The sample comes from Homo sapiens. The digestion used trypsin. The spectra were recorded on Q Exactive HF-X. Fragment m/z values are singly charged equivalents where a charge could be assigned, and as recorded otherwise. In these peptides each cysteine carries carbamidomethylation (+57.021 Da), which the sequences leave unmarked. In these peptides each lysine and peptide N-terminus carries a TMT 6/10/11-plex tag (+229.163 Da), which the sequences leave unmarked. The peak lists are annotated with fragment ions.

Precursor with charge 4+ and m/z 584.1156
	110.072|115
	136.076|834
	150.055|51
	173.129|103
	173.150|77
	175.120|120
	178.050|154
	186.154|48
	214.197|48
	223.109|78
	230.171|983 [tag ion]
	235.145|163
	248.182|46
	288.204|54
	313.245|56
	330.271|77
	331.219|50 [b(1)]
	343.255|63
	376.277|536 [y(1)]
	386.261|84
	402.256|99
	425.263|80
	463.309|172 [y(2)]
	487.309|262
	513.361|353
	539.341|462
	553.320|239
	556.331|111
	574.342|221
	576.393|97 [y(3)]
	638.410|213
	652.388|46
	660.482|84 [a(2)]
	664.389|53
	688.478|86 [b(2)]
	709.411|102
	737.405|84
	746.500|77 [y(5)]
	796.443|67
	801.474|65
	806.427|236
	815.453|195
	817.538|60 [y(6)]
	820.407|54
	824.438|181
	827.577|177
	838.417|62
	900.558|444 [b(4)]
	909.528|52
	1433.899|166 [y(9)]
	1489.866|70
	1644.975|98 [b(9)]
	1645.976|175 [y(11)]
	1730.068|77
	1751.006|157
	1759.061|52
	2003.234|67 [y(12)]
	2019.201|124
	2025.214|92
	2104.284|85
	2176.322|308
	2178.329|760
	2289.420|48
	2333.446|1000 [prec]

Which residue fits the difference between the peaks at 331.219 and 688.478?
With a residue mass of 357.258, lysine (K) with a TMT 6/10/11-plex tag matches the gap of 357.259.

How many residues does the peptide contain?
13 residues.

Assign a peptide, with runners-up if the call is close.
TKPDVCKAGLLSK - very high, 99%